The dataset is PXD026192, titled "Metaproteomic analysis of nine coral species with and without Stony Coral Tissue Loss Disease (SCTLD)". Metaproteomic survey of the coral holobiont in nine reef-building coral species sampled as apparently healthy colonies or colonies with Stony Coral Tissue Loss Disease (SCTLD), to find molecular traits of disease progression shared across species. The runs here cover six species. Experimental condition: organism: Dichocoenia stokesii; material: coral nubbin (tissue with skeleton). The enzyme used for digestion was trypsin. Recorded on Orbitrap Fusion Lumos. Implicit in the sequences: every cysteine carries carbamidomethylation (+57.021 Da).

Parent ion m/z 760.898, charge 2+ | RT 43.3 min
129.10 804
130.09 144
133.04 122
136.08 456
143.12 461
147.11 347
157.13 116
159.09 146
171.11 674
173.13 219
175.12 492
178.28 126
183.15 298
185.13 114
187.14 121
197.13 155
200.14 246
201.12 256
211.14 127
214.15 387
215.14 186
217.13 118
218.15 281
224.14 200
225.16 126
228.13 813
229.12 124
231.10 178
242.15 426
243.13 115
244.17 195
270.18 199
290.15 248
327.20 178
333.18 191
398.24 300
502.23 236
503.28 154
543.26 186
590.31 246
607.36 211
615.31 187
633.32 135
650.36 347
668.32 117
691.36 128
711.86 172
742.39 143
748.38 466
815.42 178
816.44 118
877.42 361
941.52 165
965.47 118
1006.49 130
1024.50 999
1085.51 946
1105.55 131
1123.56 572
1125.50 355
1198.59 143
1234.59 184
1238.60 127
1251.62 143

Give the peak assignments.
129.10,y1-H2O
130.09,y1-NH3
143.12,a2
147.11,y1
171.11,b2
200.14,y2-H2O
201.12,y2-NH3
218.15,y2
270.18,b3
327.20,internal VVQ
333.18,y3
398.24,b4
503.28,y5
590.31,y6
691.36,y7
748.38,y8
877.42,y9
1006.49,y10-H2O
1024.50,y10
1105.55,y11-H2O
1123.56,y11
1234.59,y12-NH3
1251.62,y12

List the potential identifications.
AVVQVFEGTSGIDAK, probability 90%

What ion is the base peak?
The peak at m/z 1024.50 comes from y10, that is, the last 10 residues (FEGTSGIDAK), charge 1+.

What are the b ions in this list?
b2, b3 and b4.